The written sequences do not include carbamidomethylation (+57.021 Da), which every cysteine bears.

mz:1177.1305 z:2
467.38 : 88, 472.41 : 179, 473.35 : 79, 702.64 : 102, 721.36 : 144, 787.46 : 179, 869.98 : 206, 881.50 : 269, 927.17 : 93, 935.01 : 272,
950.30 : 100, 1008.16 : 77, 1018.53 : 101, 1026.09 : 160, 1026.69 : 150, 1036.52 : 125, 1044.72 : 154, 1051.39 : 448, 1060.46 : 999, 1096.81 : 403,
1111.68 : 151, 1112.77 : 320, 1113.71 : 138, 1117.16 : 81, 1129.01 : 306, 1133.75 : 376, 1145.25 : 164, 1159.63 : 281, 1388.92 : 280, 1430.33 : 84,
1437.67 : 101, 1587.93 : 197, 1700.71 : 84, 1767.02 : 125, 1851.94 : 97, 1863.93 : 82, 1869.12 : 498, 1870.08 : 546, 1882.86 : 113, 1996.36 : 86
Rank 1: PHSYPALSAEQKKELSDIALR (prob. 99%)
Modifications: none
Molecular formula: C104H169N29O33
Calculated mass: 2352.2438 Da
Precursor error: +1.1 ppm
Intensity explained: 51%
Species: Rattus norvegicus
Measured neutral mass: 2352.246 Da
Interpreted peaks:
472.41	y4
787.46	y7
1044.72	y9
1587.93	y14
1869.12	y17
935.01	y17^2+
1060.46	y19^2+
1129.01	y20^2+
1437.67	b13
1767.02	b16
1026.69	y9-18
1051.39	y19-18^2+
467.38	b4-18
1863.93	b17-18
1870.08	y17 13C

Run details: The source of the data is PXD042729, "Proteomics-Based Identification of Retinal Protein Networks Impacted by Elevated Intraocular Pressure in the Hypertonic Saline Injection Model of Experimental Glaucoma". Derived from Rattus norvegicus. Sample conditions: strain: Brown Norway; material: retina; health: ocular hypertension; treatment: hypertonic saline episcleral vein injection; time: 3 weeks after ocular hypertension. The peptides result from digestion with trypsin. MS/MS acquired on LTQ Orbitrap Velos. Fragment m/z values are accurate only to about 0.5.